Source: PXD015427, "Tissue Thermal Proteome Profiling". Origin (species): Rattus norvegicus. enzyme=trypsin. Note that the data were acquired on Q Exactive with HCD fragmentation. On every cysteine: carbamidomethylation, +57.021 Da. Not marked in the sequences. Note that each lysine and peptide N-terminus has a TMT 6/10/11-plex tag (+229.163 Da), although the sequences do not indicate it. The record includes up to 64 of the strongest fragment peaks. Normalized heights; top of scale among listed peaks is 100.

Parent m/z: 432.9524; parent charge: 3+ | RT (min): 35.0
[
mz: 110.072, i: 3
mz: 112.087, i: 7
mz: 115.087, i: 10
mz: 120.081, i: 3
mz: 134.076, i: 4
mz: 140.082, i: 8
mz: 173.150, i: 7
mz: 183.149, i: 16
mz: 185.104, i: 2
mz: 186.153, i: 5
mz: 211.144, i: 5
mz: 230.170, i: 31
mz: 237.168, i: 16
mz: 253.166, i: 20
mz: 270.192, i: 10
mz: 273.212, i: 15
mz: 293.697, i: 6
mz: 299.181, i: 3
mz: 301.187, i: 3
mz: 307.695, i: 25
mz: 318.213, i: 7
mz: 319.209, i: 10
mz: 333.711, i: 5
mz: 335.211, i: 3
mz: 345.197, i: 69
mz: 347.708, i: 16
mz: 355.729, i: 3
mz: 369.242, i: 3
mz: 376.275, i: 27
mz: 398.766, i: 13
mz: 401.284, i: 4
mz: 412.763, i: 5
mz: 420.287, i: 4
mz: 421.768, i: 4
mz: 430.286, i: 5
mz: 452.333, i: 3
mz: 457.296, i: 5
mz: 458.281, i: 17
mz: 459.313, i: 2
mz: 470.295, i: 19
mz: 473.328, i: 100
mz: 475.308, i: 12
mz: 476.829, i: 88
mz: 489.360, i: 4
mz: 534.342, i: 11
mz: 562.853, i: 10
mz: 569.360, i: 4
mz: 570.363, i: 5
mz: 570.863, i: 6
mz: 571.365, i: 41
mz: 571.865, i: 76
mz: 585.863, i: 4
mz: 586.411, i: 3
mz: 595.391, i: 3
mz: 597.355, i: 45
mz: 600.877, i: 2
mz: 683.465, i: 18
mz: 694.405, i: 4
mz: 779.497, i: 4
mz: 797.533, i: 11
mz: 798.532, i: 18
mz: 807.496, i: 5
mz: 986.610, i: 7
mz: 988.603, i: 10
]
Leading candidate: DLRPLPK, confident
Modifications: only the fixed ones | Chemical formula: C54[13C]8H107N13[15N]2O14 | Precursor mass error: +1.7 ppm | Bonds covered: 6 of 6 | Source protein: Interferon-induced protein with tetratricopeptide repeats 2 (Ifit2, F7EKC1) | Location: 367-373 | Observed mass: 1295.835 Da | Order not fixed by the main ion series: none
Assigned peaks:
ion	m/z
y1	376.275
y2	473.328
y2²⁺	237.168
y3	586.411
y4	683.465
y5²⁺	420.287
y6²⁺	476.829
b1	345.197
b2	458.281
b3²⁺	307.695
b5²⁺	412.763
b3-NH3	597.355
b3-NH3²⁺	299.181
b4-NH3	694.405
b4-NH3²⁺	347.708
b5-NH3	807.496
a2	430.286
internal-PL-CO	183.149
internal-PL	211.144
internal-LR	270.192
imm. R-NH3	112.087
cleaved tag	230.170